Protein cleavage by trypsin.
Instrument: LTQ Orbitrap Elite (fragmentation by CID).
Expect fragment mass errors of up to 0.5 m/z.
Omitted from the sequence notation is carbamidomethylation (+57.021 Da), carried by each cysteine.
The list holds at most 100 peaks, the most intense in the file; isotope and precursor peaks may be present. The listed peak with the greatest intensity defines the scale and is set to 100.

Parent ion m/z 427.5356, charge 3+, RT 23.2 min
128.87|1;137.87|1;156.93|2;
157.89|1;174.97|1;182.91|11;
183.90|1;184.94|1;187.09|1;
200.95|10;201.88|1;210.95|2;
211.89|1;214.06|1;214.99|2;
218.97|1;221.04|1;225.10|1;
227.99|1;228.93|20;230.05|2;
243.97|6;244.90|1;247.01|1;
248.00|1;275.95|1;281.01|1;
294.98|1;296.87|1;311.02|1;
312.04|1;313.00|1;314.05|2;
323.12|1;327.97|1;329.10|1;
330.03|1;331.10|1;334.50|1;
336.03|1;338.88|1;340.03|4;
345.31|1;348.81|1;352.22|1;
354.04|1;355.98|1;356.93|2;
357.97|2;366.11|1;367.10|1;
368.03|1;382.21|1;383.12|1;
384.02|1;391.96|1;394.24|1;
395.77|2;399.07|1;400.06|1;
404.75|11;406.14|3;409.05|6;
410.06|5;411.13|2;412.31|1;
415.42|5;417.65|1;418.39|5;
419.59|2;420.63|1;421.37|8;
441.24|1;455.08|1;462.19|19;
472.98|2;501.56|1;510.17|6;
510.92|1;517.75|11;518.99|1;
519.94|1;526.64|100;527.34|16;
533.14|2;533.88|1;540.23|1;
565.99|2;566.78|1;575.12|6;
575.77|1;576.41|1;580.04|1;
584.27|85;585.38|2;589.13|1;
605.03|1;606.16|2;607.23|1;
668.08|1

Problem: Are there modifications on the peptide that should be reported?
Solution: No reportable modification.

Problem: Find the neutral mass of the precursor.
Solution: Neutral mass: 1279.585 Da; formula: (m/z − 1.00728) × 3.

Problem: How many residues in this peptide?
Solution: A total of 10 residues.

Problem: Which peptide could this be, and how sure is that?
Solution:
1. LDEDEQYRGR, 0.99

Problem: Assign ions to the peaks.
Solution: 156.93 [y1-H2O], 200.95 [a2], 214.99 [y2-NH3], 228.93 [b2], 357.97 [b3], 404.75 [y6++], 462.19 [y7++], 472.98 [b4], 517.75 [y8-H2O++], 526.64 [y8++], 533.14 [y4-H2O], 584.27 [y9++]

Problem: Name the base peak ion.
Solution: The signal at m/z 526.64 is annotated y8++: the last 8 residues (EDEQYRGR), charge 2+.

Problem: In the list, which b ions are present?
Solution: b2, b3 and b4.